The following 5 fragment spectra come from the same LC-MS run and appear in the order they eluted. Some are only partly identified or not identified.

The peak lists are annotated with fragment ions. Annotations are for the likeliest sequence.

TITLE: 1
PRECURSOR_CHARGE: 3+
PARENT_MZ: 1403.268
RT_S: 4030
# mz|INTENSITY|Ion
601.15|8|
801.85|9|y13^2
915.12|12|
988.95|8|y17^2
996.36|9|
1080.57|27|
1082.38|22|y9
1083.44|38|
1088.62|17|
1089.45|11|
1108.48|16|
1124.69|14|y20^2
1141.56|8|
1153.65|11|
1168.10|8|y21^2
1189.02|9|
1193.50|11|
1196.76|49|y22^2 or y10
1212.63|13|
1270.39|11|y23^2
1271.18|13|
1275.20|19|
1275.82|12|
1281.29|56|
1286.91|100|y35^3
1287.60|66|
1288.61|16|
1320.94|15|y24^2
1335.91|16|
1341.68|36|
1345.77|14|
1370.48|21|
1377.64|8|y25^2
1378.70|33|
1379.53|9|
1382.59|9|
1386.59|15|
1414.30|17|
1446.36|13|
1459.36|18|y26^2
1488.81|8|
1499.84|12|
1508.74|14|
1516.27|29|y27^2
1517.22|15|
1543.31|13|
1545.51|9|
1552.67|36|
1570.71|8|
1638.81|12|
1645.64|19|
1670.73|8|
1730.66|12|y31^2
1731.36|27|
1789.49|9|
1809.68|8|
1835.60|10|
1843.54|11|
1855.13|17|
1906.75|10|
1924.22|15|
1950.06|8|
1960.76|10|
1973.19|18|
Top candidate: ADYPEGDGNWANYNTFGSAEAATSDDYKNPGYYDIQAR isolated at M+1, probability 45%; alternatively ADYPEGDGNWAN[Deamidated]YNTFGSAEAATSDDYKNPGYYDIQAR, probability 10%; alternatively ADYPEGDGN[Deamidated]WANYNTFGSAEAATSDDYKNPGYYDIQAR, probability 10%; alternatively ADYPEGDGNWANYNTFGSAEAATSDDYKNPGYYDIQ[Deamidated]AR, probability 5%

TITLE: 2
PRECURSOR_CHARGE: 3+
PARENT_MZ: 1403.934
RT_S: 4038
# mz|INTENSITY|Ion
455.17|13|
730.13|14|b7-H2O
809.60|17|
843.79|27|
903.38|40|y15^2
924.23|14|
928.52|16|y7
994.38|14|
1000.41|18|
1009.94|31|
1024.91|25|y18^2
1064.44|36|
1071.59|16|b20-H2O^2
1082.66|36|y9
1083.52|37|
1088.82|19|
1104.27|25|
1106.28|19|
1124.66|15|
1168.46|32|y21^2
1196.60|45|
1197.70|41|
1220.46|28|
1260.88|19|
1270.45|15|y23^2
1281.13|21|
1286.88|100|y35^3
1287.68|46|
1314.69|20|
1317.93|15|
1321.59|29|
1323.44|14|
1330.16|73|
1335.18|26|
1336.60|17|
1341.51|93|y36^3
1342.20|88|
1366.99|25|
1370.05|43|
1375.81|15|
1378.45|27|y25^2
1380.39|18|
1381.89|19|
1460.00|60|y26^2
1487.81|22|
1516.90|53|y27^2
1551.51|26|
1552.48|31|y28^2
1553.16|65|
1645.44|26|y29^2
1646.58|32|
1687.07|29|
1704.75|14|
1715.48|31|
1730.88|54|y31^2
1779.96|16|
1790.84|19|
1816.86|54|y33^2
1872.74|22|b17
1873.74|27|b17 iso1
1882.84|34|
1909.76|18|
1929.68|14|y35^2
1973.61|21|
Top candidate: ADYPEGDGNWANYNTFGSAEAATSDDYKN[Deamidated]PGYYDIQAR isolated at M+2, probability 80%; alternatively ADYPEGDGNWANYNTFGSAEAATSDDYKNPGYYDIQ[Deamidated]AR isolated at M+2, probability 5%

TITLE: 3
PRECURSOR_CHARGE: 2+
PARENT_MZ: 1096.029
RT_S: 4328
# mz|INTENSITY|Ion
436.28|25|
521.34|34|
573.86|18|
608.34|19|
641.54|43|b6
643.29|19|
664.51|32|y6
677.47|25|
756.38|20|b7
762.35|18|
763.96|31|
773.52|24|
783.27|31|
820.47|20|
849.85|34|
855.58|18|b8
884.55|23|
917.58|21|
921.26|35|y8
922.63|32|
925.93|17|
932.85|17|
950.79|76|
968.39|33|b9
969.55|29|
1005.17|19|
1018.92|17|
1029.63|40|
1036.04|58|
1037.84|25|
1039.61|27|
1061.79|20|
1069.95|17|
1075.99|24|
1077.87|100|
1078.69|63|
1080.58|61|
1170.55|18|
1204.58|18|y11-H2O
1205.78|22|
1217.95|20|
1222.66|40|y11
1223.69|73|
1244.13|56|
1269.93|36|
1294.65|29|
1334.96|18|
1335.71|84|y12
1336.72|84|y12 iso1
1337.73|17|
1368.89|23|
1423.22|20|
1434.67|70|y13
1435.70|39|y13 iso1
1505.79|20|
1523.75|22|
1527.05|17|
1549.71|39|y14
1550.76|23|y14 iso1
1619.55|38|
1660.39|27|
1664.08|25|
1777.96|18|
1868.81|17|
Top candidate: LGENNIDVLEGDEQFIDAAK isolated at M+1, probability 85%; alternatively LGENNIDVLEGDEQ[Deamidated]FIDAAK, probability 5%
The 1 Da shift has two readings: isotope or deamidation.
Residues the ladder does not order: L1-I6, E10-D12, E13-Q14, F15-K20

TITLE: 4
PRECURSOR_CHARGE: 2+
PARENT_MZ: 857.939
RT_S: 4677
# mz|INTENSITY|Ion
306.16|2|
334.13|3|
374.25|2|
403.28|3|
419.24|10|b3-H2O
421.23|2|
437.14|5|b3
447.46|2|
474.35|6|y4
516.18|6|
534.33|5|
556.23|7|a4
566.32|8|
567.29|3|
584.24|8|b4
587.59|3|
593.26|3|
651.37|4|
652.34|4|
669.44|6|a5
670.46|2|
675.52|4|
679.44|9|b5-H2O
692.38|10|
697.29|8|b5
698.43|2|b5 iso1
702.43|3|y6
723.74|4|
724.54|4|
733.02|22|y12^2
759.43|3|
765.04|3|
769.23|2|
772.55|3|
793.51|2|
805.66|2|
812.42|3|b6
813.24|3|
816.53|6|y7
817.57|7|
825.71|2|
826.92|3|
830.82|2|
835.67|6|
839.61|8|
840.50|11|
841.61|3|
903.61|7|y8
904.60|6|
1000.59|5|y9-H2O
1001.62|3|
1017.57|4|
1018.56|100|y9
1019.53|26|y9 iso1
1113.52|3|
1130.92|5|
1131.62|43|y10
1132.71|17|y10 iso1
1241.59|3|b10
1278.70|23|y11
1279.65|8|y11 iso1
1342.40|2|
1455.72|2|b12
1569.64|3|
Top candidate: YSWFIN[Deamidated]SNDITLLK, probability 85%; alternatively YSWFINSN[Deamidated]DITLLK, probability 15%
The peaks do not settle the modification site.
Residues the ladder does not order: Y1-S2, D9-I10, T11-L12, L13-K14

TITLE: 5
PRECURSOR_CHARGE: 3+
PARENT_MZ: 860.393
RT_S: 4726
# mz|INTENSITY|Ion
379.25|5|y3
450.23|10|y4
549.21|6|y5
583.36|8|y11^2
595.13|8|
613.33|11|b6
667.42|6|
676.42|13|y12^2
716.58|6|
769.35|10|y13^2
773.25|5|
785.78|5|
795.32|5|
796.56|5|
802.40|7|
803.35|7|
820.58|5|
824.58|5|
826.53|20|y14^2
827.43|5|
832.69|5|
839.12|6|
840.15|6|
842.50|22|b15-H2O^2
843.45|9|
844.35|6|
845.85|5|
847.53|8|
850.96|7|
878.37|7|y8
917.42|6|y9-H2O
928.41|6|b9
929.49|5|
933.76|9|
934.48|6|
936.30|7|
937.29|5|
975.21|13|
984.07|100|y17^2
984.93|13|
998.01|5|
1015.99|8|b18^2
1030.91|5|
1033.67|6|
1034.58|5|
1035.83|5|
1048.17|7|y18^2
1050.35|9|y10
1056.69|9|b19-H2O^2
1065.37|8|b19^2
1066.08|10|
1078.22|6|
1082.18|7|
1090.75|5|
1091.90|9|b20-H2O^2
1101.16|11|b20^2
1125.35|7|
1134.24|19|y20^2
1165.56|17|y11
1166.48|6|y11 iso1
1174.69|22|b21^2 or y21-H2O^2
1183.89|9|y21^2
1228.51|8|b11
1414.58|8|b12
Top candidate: NVVDGQPFANWWDN[Deamidated]GSNQVAFGR, probability 85%; alternatively NVVDGQPFANWWDNGSN[Deamidated]QVAFGR, probability 10%
The peaks do not settle the modification site.
Residues the ladder does not order: N1-V2, D4-G5, P7-A9, N14-G15, S16-Q18, F21-R23

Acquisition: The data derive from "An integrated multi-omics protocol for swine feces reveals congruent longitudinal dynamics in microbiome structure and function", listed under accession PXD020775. Sample organism: Sus scrofa domesticus. A multi-omics pipeline (16S rRNA gene sequencing, metaproteomics, metabolomics) was developed for deep-frozen swine feces to follow the healthy fecal microbiome of three mock-infected pigs over 30 days. This dataset holds the metaproteome of one fecal sample from day 30, separated on a gel lane cut into 10 slices. Cryogenic homogenization of feces; TRIzol protein extraction; SDS-PAGE, lane cut into 10 slices, in-gel trypsin digestion; nanoLC C18 100 min gradient on LTQ Orbitrap Velos, data-dependent top-20 CID in ion trap. The sample: strain: German landrace; material: feces; health: healthy; time: day 30; extract: TRIzol protein extract, in-gel tryptic digest; fraction: gel slice 02. Digestion enzyme: trypsin. Peptides were fragmented with CID and the spectra were recorded on LTQ Orbitrap Velos. Expect fragment mass errors of up to 0.5 m/z.